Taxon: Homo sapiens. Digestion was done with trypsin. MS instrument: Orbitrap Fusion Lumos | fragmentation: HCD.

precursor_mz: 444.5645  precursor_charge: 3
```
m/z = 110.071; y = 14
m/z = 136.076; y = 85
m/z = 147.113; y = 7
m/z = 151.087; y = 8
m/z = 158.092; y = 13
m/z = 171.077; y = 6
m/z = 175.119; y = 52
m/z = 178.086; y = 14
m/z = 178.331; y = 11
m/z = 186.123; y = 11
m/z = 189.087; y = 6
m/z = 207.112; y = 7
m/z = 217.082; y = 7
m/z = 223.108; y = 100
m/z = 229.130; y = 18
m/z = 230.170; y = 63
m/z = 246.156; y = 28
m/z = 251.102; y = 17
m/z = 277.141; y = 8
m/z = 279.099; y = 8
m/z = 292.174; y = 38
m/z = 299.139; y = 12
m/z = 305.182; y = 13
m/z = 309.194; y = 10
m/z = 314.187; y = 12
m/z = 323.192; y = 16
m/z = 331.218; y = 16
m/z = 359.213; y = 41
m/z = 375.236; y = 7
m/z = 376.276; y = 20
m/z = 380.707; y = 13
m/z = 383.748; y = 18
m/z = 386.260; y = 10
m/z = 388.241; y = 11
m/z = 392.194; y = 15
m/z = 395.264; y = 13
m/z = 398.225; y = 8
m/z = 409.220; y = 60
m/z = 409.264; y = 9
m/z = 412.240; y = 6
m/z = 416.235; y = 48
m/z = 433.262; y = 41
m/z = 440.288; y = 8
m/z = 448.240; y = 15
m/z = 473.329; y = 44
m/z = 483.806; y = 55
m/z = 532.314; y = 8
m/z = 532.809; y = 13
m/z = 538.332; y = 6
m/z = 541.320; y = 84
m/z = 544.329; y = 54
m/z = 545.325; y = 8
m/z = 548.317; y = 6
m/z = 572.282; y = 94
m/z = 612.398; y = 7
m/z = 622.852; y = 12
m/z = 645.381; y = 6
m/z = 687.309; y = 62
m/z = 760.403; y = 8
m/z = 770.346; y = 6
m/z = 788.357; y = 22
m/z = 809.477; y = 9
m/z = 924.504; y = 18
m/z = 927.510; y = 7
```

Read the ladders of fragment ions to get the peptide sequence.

Taking the precursor at m/z 444.5645 with its charge of 3+, we get a neutral mass of 1330.672 Da.

With water plus a proton (19.018) as the starting point, the y ladder from the C-terminus reads:
y1 175.119: +156.101 = R
y2 246.156: +71.037 = A
y3 409.220: +163.064 = Y
y4 572.282: +163.062 = Y
y5 687.309: +115.027 = D
y6 788.357: +101.048 = T
The gap from the last y ion to the whole peptide (MH+) is 543.32, which corresponds to a gap consistent with K(+229.16) + W

From a start of one proton (1.007), the b ions read from the N-terminal end:
b 544.329: +543.322 = a gap consistent with K(+229.16) + W
b 645.381: +101.052 = T
b 760.403: +115.022 = D

Result: <gap 543.322>TDYYAR, incomplete where a mass is shown.

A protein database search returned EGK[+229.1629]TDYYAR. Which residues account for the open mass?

EGK[+229.1629] weighs 543.322, for the gap of 543.322.
Whole peptide: calculated 1330.672 Da, measured 1330.672.

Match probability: 99%
Fragment annotation:
- y4, 572.282
- immonium Y, 136.076
- cleaved tag, 230.170
- y5, 687.309
- y3, 409.220
- b3, 544.329
- y1, 175.119
- y2, 246.156
- y6, 788.357
- y2-NH3, 229.130
- b4++, 323.192
- y3-NH3, 392.194
- y1-NH3, 158.092
- b5++, 380.707
- b4-H2O++, 314.187
- b5, 760.403
- b4, 645.381
- y6-H2O, 770.346